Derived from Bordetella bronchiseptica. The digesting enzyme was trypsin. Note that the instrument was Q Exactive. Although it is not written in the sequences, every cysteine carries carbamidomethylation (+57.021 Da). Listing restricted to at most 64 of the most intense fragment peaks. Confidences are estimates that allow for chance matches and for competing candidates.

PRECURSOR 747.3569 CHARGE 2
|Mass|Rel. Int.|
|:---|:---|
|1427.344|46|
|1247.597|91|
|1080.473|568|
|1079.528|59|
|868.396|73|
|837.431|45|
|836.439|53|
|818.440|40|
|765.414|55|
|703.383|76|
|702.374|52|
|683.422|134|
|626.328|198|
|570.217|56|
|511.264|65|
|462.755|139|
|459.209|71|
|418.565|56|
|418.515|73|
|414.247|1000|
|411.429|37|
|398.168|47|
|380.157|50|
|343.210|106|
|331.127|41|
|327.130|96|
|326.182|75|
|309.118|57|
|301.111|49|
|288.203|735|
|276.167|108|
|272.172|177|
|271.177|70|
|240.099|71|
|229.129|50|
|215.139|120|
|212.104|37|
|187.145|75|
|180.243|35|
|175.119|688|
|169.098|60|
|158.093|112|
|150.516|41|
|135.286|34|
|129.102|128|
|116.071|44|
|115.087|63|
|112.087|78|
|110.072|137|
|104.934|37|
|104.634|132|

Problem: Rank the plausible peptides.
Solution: [Gln->pyro-Glu]-QQSAGDAARPDAPAR
Confidence: 0.99

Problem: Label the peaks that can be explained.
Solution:
175.12: y1
343.21: y3
414.25: y4
626.33: y6
462.76: y9²⁺
240.10: b2
327.13: b3
398.17: b4
570.22: b6
868.40: b9
1080.47: b11
158.09: y1-NH3
229.13: y2-NH3
326.18: y3-NH3
511.26: y5-H2O
836.44: y8-NH3
1079.53: y11-NH3
309.12: b3-H2O
380.16: b4-H2O
212.10: a2
169.10: internal AP
331.13: internal SAGD
112.09: imm R-NH3

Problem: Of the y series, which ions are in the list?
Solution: y1, y3, y4, y6 and y9.

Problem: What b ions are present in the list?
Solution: b2, b3, b4, b6, b9 and b11.